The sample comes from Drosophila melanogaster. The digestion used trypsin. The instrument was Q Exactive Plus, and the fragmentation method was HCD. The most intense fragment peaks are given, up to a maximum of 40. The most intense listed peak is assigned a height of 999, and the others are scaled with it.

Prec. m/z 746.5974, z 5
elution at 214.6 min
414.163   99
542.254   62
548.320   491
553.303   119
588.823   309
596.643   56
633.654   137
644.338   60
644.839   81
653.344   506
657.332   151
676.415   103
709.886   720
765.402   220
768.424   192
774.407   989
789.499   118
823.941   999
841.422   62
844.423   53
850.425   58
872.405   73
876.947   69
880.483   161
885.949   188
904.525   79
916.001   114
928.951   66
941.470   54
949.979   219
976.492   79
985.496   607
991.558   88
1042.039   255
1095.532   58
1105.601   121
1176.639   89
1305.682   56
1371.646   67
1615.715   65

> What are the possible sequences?
IIKPGGSDPDDFEKSIAQALVELEANSDLKPYLR
Reliability: 0.90

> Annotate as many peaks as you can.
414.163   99 [internal-PGGSD]
542.254   62 [?]
548.320   491 [y_4]
553.303   119 [y_9++]
588.823   309 [y_10++]
596.643   56 [?]
633.654   137 [b_18+++]
644.338   60 [y_11-H2O++]
644.839   81 [y_11-H2O++ 13C]
653.344   506 [y_11++]
657.332   151 [b_19+++]
676.415   103 [y_5]
709.886   720 [y_12++]
765.402   220 [y_13-H2O++]
768.424   192 [b_8]
774.407   989 [y_13++]
789.499   118 [y_6]
823.941   999 [y_14++]
841.422   62 [b_16-H2O++]
844.423   53 [?]
850.425   58 [b_16++]
872.405   73 [?]
876.947   69 [b_17-H2O++]
880.483   161 [y_15++]
885.949   188 [b_17++]
904.525   79 [y_7]
916.001   114 [y_16++]
928.951   66 [?]
941.470   54 [b_18-NH3++]
949.979   219 [b_18++]
976.492   79 [b_19-H2O++]
985.496   607 [b_19++]
991.558   88 [y_8]
1042.039   255 [b_20++]
1095.532   58 [b_11]
1105.601   121 [y_9]
1176.639   89 [y_10]
1305.682   56 [y_11]
1371.646   67 [b_13]
1615.715   65 [?]

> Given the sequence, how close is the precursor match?
Theoretical m/z 746.5935; mass error +5.3 ppm.